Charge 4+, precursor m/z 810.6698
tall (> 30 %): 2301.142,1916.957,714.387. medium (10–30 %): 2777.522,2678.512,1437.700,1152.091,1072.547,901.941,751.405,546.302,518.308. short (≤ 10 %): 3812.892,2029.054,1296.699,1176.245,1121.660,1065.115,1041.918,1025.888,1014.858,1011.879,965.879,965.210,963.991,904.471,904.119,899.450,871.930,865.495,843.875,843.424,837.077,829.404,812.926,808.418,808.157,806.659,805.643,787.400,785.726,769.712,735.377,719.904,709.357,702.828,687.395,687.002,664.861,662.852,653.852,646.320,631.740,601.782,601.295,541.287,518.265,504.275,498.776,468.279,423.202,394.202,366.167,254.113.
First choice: REFIPAPQGTNILFAFFAQHFTHQFFK (0.90)
PTMs: none; Formula: C158H219N39O36; Monoisotopic mass: 3238.6505 Da; Matched intensity: 36%; Bonds covered: 8 of 26; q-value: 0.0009; Species: Mus musculus; Precursor neutral mass: 3238.650 Da
Ion assignments: 1437.700 [y11]; 901.941 [y14(2+)]; 2029.054 [y16]; 2301.142 [y19]; 546.302 [b4]; 714.387 [b6]; 498.776 [b9(2+)]; 662.852 [b12(2+)]; 601.295 [y9-H2O(2+)]; 601.782 [y9-NH3(2+)]; 653.852 [b12-H2O(2+)]; 518.308 [a4]; 423.202 [int(QFF)]

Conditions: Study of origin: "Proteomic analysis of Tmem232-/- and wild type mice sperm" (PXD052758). Source organism: Mus musculus. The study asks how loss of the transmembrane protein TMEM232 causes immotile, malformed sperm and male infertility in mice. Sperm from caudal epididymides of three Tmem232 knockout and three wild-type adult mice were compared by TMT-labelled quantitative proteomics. The sample: material: sperm from caudal epididymis; time: 8 weeks old; multiplexed genotypes: Tmem232 knockout and wild type. The digest was prepared with trypsin. Source instrument: timsTOF Pro. Charge deconvolution was applied to those fragments whose charge was readable.